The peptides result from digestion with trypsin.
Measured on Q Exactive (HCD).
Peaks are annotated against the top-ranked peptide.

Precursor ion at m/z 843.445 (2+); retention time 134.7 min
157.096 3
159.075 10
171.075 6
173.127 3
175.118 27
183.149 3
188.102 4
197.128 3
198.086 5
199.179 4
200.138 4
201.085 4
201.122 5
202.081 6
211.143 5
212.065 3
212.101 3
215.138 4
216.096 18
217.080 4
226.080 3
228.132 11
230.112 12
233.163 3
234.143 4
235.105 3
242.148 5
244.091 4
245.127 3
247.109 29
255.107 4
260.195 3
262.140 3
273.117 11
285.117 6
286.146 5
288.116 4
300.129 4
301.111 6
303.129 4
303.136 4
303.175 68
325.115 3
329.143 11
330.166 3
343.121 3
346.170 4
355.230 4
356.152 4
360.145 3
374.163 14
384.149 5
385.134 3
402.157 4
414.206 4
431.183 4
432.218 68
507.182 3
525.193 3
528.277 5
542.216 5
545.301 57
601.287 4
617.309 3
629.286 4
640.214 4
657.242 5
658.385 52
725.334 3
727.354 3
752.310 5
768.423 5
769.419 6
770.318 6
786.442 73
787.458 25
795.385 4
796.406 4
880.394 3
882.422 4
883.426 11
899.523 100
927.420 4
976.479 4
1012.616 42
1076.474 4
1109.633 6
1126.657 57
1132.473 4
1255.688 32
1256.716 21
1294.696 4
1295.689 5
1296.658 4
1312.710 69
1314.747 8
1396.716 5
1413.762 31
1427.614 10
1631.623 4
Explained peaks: y1 = 175.12 | y2 = 303.18 | y3 = 432.22 | y4 = 545.30 | y5 = 658.39 | y6 = 786.44 | y7 = 899.52 | y8 = 1012.62 | y9 = 1126.66 | y10 = 1255.69 | y11 = 1312.71 | y12 = 1413.76 | b2 = 159.08 | b3 = 273.12 | b4 = 374.16 | b5 = 431.18 | y2-NH3 = 286.15 | y3-H2O = 414.21 | y4-NH3 = 528.28 | y6-H2O = 768.42 | y6-NH3 = 769.42 | y9-NH3 = 1109.63 | y11-H2O = 1294.70 | y11-NH3 = 1295.69 | y12-NH3 = 1396.72 | b3-H2O = 255.11 | b4-H2O = 356.15 | b6-H2O = 542.22 | b7-NH3 = 657.24 | b8-NH3 = 770.32 | b9-H2O = 882.42 | a3 = 245.13 | a4 = 346.17 | internal-NT-CO = 188.10 | internal-NT-H2O = 198.09 | internal-NL-CO = 200.14 | internal-SN = 202.08 | internal-NT = 216.10 | internal-EN-H2O = 226.08 | internal-NL = 228.13 | internal-LQ = 242.15 | internal-EN = 244.09 | internal-SNT-H2O = 285.12 | internal-TGE = 288.12 | internal-GEN = 301.11 | internal-SNT = 303.13 | internal-LLQ = 355.23 | internal-SNTG = 360.15 | internal-NTGE = 402.16
Sequences that fit:
#1 ASNTGENLLQLLEQR, probability 99%
Modified residues: none
Molecular formula: C70H120N22O26
Calculated monoisotopic mass: 1684.8744 Da
Share of listed intensity explained: 76%
Cleavages seen: 13 of 14